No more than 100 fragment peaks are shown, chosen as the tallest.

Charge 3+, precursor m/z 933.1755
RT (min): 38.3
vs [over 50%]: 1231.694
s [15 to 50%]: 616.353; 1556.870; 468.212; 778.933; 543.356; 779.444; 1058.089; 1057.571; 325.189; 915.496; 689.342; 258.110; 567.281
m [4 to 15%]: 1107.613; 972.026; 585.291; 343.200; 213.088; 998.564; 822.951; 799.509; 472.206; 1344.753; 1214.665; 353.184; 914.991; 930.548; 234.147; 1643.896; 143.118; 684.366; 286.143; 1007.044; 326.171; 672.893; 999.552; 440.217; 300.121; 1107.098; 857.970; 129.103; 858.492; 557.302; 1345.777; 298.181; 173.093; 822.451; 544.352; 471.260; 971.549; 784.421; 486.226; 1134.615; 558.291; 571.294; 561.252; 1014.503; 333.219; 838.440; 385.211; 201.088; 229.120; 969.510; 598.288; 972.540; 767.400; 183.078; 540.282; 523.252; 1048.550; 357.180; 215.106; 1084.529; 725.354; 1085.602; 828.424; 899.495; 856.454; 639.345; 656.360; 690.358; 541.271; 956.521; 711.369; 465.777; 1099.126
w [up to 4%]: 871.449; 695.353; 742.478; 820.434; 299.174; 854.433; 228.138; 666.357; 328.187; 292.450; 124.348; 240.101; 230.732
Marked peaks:
1231.69	y12+
616.35	y12++
1556.87	y15+
468.21	b5-H2O+
778.93	y15++
543.36	y5+
1057.57	y21++
915.50	y18++ 13C
258.11	b3+
567.28	b6-H2O+
585.29	b6+
213.09	internal PD
822.95	y16++ 13C
799.51	y8+
1344.75	y13+
1214.67	y12-NH3+
353.18	b4-H2O+
914.99	y18++
930.55	y9+
234.15	y2+
1643.90	y16+
684.37	b7+
286.14	internal GID
1007.04	y20++
326.17	internal PDI
672.89	y13++
300.12	internal SPD
1107.10	y22++
857.97	y17++
129.10	y1-H2O+
173.09	a2+
822.45	y16++
971.55	y19++
486.23	b5+
561.25	internal PGFMGA
333.22	y3+
838.44	b9-H2O+
385.21	internal GIDV
201.09	b2+
229.12	internal ID
969.51	b10+
767.40	b8-H2O+
183.08	b2-H2O+
1048.55	y21-H2O++
357.18	internal AGID
215.11	internal DV
856.45	b9+
465.78	y9++
742.48	y7+
299.17	internal ALN
228.14	internal LN
666.36	b7-H2O+
328.19	internal IDV
240.10	b3-H2O+
Hits:
* EAGIDVVTALNASPDIPGFMGAKPIVSK	0.99
Molecular formula: C125H205N31O39S
Calculated monoisotopic mass: 2796.4732 Da
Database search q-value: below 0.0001
Protein match: Pyridine nucleotide-disulfide oxidoreductase (C3Y92_12115, A0A4P6HL50)
Location: 361-388
Precursor neutral mass: 2796.505 Da

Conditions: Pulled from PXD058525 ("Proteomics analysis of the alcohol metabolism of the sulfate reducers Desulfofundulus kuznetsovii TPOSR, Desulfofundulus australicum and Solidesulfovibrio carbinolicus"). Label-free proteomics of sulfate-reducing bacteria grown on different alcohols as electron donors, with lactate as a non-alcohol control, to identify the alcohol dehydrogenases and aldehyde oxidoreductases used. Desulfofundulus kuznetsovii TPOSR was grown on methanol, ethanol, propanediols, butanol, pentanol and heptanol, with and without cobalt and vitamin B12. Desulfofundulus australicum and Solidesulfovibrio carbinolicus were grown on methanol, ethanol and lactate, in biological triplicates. Mid-exponential cells pelleted, sonicated, reduced (DTT), urea-denatured, acrylamide-alkylated, protein aggregation capture on magnetic beads, on-bead trypsin digestion, C8 cleanup; label-free nLC-MS/MS on Orbitrap Exploris 480. Conditions of this sample: material: cells; genotype: wild type; treatment: electron donor: ethanol; dose: 20 mM; medium: sulfate basal medium with cobalt and vitamin B12; time: mid-exponential phase. The protease used was trypsin. The instrument in this experiment was Orbitrap Exploris 480; ions were fragmented by HCD.